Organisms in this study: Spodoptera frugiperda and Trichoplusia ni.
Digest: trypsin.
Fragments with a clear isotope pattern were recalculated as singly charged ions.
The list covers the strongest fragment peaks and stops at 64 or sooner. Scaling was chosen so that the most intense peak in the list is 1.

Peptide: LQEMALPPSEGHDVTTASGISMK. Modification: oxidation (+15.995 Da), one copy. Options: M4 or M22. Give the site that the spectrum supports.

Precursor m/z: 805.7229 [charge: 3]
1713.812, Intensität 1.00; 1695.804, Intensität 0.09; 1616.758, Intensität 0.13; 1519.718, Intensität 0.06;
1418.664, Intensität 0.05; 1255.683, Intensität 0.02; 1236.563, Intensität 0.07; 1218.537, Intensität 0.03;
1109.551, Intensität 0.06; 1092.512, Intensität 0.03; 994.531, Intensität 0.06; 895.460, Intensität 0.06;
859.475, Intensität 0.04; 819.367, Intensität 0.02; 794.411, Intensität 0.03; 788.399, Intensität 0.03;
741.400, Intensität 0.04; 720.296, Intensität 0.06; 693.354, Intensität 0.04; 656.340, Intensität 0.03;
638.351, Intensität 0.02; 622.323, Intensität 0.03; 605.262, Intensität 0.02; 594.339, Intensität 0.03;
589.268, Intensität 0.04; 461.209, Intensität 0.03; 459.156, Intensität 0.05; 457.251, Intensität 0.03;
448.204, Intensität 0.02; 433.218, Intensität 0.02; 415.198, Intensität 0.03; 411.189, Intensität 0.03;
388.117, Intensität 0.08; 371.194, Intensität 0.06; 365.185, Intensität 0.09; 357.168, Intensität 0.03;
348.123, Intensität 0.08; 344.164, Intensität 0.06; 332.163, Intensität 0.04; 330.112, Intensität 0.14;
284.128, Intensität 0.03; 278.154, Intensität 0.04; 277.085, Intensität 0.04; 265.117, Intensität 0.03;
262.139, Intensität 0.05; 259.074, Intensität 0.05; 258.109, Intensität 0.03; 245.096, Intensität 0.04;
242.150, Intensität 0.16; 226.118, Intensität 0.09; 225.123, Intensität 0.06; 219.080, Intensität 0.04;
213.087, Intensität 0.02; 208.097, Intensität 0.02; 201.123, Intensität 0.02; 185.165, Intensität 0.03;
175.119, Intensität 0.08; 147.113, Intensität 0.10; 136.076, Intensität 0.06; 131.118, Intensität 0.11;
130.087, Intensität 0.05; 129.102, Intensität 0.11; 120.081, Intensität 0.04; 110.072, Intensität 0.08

The signal assigned to y3 at 365.185, y16 at 1616.758 and y17 at 1713.812 is compatible with M4 and not with M22. The peptide is LQEM(ox)ALPPSEGHDVTTASGISMK; the site is M4.

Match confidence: very high
Annotated peaks:
y1 +K	147.113
y2 +M	278.154
y3 +S	365.185
y6 +SGI	622.323
y7 +A	693.354
y8 +T	794.411
y9 +T	895.460
y10 +V	994.531
y11 +D	1109.551
y15	1519.718
y16 +P	1616.758
y17 +P	1713.812
b2 +LQ	242.150
b3 +E	371.194
b5 +M(ox)A	589.268
y1-H2O	129.102
y1-NH3	130.087
y11-NH3	1092.512
y17-H2O	1695.804
b2-NH3	225.123
b6-CH4SO	638.351
internal VT	201.123
internal M(ox)A	219.080
internal QE	258.109
internal EM(ox)-H2O	259.074
internal EM(ox)	277.085
internal EM(ox)A-H2O	330.112
internal M(ox)AL	332.163
internal EM(ox)A	348.123
internal PPSE	411.189
internal EM(ox)AL	461.209
H immonium	110.072